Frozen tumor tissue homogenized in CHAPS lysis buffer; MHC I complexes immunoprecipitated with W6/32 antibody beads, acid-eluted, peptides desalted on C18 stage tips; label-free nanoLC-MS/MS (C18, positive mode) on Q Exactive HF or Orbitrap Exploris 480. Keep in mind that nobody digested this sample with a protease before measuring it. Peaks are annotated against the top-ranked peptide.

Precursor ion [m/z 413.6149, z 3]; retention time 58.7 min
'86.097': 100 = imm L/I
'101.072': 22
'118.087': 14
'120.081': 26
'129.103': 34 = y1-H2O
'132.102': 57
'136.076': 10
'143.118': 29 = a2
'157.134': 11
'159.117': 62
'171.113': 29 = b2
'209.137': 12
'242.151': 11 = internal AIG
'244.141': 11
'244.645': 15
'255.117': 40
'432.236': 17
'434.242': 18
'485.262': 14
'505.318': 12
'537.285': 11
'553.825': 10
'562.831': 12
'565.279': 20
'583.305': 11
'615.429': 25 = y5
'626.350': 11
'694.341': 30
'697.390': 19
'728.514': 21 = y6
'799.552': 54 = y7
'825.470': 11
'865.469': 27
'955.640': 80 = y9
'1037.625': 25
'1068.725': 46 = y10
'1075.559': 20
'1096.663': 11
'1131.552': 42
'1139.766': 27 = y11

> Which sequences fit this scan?
VAIGVALALRKK
ID confidence: secure

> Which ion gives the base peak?
The peak at m/z 86.097 comes from imm L/I, that is, the immonium ion of leucine or isoleucine.

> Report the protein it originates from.
Bcl-2-like protein 13 (BCL2L13, Q9BXK5), residues 474 to 485.